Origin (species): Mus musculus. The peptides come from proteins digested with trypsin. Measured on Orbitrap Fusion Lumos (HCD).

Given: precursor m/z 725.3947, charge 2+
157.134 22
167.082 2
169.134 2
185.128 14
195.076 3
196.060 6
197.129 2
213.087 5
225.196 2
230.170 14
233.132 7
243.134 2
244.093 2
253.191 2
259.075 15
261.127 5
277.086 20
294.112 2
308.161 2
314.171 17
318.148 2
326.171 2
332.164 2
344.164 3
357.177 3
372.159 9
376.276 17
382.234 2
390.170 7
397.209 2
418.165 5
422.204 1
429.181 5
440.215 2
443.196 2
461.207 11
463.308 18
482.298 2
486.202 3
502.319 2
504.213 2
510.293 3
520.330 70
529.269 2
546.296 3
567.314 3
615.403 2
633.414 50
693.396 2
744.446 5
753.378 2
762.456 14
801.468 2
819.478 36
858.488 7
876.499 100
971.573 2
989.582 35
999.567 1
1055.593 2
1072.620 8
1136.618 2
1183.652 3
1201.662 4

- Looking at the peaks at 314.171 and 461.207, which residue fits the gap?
  A residue mass of 147.035, that of methionine (M) with oxidation, matches the observed gap of 147.036.

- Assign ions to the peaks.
  157.134 a(2); 185.128 b(2); 230.170 cleaved tag; 233.132 internal-M(+15.99)L-CO; 243.134 internal-IE; 244.093 internal-GGE; 259.075 internal-EM(+15.99)-H2O; 261.127 internal-M(+15.99)L; 277.086 internal-EM(+15.99); 314.171 b(3); 318.148 internal-M(+15.99)LG; 357.177 internal-LGGE; 372.159 internal-IEM(+15.99)-H2O; 376.276 y(1); 390.170 internal-IEM(+15.99); 397.209 b(4)-CH4SO; 443.196 b(4)-H2O; 461.207 b(4); 463.308 y(2); 502.319 y(3)-H2O; 510.293 b(5)-CH4SO; 520.330 y(3); 567.314 b(6)-CH4SO; 615.403 y(4)-H2O; 633.414 y(4); 693.396 prec-CH4SO^2; 744.446 y(5)-H2O; 753.378 b(8)-CH4SO; 762.456 y(5); 801.468 y(6)-H2O; 819.478 y(6); 858.488 y(7)-H2O; 876.499 y(7); 971.573 y(8)-H2O; 989.582 y(8); 1072.620 y(9)-CH4SO; 1136.618 y(9); 1201.662 y(10)-CH4SO

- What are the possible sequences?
  - AIEM(+15.99)LGGELGSK(+229.16) [very strong]

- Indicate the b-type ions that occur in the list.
  b2, b3 and b4.

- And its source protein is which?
  Fumarate hydratase, mitochondrial (Fh, P97807), residues 158 to 169.